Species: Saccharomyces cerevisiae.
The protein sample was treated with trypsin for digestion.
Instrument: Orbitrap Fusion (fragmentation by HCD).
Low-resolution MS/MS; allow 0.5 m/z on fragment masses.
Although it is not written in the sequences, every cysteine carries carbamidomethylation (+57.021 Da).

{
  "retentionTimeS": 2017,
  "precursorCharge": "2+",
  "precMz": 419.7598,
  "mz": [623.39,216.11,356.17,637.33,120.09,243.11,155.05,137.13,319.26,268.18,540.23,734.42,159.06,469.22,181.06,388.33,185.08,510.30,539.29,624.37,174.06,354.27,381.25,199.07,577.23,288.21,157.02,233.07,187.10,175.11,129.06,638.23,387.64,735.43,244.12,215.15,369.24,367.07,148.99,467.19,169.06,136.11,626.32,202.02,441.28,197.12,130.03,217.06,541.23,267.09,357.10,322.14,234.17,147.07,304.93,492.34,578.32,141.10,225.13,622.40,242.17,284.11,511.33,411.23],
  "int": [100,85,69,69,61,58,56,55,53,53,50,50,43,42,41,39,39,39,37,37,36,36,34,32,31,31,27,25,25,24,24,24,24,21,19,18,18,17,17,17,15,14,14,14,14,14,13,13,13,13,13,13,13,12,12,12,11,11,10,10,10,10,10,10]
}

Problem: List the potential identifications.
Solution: SQIELIK(+8)
ID confidence: confident

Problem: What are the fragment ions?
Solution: 137.13 (y(1)-H2O), 155.05 (y(1)), 199.07 (b(2)-NH3), 216.11 (b(2)), 268.18 (y(2)), 381.25 (y(3)), 492.34 (y(4)-H2O), 510.30 (y(4)), 511.33 (y(4) M+1), 623.39 (y(5)), 624.37 (y(5) M+1)

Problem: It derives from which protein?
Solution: Translation machinery-associated protein 20 (TMA20, P89886), residues 47 to 53.

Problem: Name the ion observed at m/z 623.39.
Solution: It is y(5) at m/z 623.39: the last 5 residues (IELIK), charge 1+.